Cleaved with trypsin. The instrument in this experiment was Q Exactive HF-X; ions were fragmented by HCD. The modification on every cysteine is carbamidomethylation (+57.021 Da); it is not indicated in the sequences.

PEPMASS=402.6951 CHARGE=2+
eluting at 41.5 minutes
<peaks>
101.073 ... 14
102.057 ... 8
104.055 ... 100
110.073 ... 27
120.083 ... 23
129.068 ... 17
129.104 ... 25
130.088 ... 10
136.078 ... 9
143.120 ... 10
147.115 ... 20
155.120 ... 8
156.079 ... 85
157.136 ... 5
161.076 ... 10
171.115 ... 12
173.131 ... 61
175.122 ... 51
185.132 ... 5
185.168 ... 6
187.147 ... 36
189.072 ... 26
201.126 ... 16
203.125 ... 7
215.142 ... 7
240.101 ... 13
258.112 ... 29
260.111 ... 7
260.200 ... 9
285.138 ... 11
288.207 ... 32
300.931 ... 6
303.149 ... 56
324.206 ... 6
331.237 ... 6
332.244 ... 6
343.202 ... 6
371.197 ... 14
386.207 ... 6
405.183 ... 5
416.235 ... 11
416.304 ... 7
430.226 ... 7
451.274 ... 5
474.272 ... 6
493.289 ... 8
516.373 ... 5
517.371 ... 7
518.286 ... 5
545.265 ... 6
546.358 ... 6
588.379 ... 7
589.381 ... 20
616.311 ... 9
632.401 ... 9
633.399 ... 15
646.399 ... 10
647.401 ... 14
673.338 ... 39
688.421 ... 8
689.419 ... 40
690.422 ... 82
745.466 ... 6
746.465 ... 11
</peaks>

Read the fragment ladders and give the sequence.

Precursor record: m/z 402.6951 | charge 2+ | neutral mass 803.376 Da.

y series, C-terminal residue first, counted from water plus a proton (19.018):
y1 156.079: +137.061 = H
y2 303.149: +147.070 = F
y3 416.235: +113.086 = L/I
y5 616.311: +200.076 = perhaps A + E (order unknown)
y6 673.338: +57.027 = G
The last y ion falls 131.04 short of MH+, which corresponds to M

Starting from a proton (1.007), the b series reads from the N-terminus:
b2 189.072: +188.065 = perhaps G + M, or S + T (order unknown)
b3 260.111: +71.039 = A

From b 260.111, y 416.235 and the neutral mass: 129.04 = E

The peptide assignment is MGAEIFH, for which the calculated mass is 803.364 Da. The steps do not tell L from I, so the letters chosen there are not shown by the ladders.

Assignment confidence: 98%
Ions assigned:
102.057,E immonium
104.055,M immonium
110.073,H immonium
120.083,F immonium
156.079,y(1)
161.076,a(2)
189.072,b(2)
240.101,int(GAE-H2O)
258.112,int(GAE)
260.111,b(3)
285.138,y(2)-H2O
303.149,y(2)
371.197,int(GAEI)
416.235,y(3)
616.311,y(5)
673.338,y(6)